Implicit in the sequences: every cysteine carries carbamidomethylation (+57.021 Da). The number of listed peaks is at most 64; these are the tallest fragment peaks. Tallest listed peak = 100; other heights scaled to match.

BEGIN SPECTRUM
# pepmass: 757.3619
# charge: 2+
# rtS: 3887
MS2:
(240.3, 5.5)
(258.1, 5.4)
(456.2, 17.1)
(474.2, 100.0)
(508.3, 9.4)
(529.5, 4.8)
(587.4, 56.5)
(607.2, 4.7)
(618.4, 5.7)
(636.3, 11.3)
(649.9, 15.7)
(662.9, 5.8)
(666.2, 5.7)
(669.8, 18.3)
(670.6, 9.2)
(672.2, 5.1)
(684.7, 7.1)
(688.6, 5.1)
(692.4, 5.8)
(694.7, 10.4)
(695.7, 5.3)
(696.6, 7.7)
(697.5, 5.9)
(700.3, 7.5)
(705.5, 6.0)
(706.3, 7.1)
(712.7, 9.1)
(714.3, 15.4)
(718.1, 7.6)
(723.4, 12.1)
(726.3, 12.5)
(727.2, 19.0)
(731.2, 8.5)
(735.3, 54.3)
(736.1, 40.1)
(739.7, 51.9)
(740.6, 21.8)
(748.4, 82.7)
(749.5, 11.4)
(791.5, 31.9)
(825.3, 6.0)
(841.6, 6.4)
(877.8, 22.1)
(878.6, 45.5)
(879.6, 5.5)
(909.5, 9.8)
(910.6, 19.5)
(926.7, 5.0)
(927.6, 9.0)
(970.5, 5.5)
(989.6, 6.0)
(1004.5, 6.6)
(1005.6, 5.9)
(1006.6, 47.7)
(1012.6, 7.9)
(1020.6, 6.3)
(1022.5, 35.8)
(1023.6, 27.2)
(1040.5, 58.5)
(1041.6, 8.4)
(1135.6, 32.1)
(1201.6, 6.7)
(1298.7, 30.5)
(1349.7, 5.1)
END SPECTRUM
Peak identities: [(474.2, "y4"), (587.4, "y5 +L"), (791.5, "y7 +GF"), (878.6, "y8 +S"), (1006.6, "y9 +Q"), (1135.6, "y10 +E"), (1298.7, "y11 +Y"), (649.9, "y11++"), (508.3, "b4"), (636.3, "b5 +Q"), (723.4, "b6 +S"), (927.6, "b8 +GF"), (1040.5, "b9 +L"), (258.1, "y2-H2O"), (456.2, "y4-H2O"), (989.6, "y9-NH3"), (618.4, "b5-H2O"), (705.5, "b6-H2O"), (706.3, "b6-NH3"), (909.5, "b8-H2O"), (1022.5, "b9-H2O"), (1349.7, "b12-H2O"), (1012.6, "a9"), (748.4, "p-H2O++"), (879.6, "y8 isotope"), (1023.6, "b9-H2O isotope"), (1041.6, "b9 isotope")]
Best hit: NTYEQSGFLPTEK
Probability: 0.99
Theoretical neutral mass: 1512.7096 Da | Precursor error: -0.3 ppm | Share of listed intensity explained: 60% | Bond coverage: 7 of 12 | Protein match: Probable nitrate reductase molybdenum cofactor assembly chaperone NarJ (narJ, P42178) | Organism: Bacillus subtilis | Precursor neutral mass: 1512.709 Da | Residues the ladder does not order: N1-T2, G7-F8, P10-K13

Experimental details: Species of origin: Bacillus subtilis subsp. subtilis str. 168. The sample: strain: 168 trp+; material: cells; extract: Lys-C digest; method: LTQ Orbitrap Elite, CID. Which fragmentation method? CID. The fragment scans are low resolution (about ±0.5 m/z).